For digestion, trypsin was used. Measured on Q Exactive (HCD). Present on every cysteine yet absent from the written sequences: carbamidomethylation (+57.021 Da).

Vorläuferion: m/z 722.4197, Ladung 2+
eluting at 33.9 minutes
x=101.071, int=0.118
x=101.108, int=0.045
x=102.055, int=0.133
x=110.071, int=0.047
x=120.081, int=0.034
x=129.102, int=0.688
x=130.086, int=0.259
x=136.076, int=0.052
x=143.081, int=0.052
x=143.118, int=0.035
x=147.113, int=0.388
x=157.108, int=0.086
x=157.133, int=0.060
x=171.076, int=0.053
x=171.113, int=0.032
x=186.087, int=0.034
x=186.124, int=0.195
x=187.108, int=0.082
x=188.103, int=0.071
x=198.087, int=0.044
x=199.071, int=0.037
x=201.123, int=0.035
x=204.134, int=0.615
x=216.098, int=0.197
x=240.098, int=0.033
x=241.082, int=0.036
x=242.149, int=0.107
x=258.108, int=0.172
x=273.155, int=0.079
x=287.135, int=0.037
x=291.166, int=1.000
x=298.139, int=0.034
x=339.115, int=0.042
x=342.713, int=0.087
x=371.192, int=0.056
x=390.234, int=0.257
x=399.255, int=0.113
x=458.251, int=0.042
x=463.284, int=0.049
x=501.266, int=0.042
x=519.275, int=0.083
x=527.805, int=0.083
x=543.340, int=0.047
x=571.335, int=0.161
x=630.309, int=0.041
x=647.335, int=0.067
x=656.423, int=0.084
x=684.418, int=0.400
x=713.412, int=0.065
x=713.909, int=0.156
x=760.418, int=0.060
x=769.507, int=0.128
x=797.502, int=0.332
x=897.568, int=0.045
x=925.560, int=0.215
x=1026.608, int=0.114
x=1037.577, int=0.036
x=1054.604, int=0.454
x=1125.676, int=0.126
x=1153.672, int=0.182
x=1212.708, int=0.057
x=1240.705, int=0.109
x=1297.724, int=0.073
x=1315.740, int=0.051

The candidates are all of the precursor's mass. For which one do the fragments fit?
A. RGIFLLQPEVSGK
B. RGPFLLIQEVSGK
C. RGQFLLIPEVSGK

B; RGPFLLIQEVSGK. b and y ion matches: 12 for A, 20 for B and 12 for C.

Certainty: very strong, 99%
Assigned peaks: 101.071 imm Q; 101.108 imm K; 102.055 imm E; 120.081 imm F; 129.102 y1-18; 130.086 y1-17; 147.113 y1; 186.124 y2-18; 187.108 y2-17; 204.134 y2; 240.098 int. QE-18; 242.149 int. IQ; 258.108 int. QE; 273.155 y3-18; 291.166 y3; 342.713 b6^2; 371.192 int. IQE; 390.234 y4; 399.255 b7^2; 458.251 b4; 463.284 b8^2; 501.266 y5-18; 519.275 y5; 527.805 b9^2; 543.340 a5; 571.335 b5; 630.309 y6-17; 647.335 y6; 656.423 a6; 684.418 b6; 713.412 precursor-18^2; 713.909 precursor-17^2; 760.418 y7; 769.507 a7; 797.502 b7; 897.568 a8; 925.560 b8; 1026.608 a9; 1037.577 b9-17; 1054.604 b9; 1125.676 a10; 1153.672 b10; 1212.708 y11-18; 1240.705 b11; 1297.724 b12